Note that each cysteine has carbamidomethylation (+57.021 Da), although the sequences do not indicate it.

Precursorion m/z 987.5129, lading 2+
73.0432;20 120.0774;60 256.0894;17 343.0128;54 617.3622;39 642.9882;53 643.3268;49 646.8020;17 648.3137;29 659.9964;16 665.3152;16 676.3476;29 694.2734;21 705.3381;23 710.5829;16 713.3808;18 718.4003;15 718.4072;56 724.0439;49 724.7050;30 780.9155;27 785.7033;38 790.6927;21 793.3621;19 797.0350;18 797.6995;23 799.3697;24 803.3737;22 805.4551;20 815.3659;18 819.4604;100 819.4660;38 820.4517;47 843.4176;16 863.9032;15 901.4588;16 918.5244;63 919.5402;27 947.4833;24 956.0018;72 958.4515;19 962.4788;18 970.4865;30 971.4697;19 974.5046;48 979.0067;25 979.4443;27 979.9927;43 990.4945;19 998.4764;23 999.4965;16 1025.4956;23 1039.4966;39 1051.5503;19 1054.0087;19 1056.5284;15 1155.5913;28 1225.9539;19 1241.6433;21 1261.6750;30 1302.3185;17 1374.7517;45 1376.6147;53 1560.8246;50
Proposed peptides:
#1 GSEVNIIEDVVTTGNSVLK (confidence 90%)
Calculated monoisotopic mass: 1973.0317 Da; Error: -10.4 ppm; Matched intensity: 24%; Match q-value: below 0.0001; Species: Cuniculiplasma divulgatum
Marked peaks:
ion	m/z
b3-H2O	256.0894
y6	617.3622
b7	713.3808
y7	718.4072
y8	819.4604
y9	918.5244
precursor-NH3(2+)	979.0067
b10-NH3	1039.4966
b10	1056.5284
b11	1155.5913
y12	1261.6750
y13	1374.7517

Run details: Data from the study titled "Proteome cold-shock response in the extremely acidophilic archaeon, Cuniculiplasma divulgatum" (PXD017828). The sample was prepared from Cuniculiplasma divulgatum. Cells bead-beaten in ammonium bicarbonate with protease inhibitors; RapiGest denaturation, DTT/iodoacetamide, overnight trypsin digestion; glycophosphorylase B standard spiked; nanoACQUITY UPLC with SYNAPT G2-Si label-free quantification. The sample: strain: S5 (JCM 30642T); material: cells; medium: modified DSMZ medium 88. Digestion enzyme: trypsin.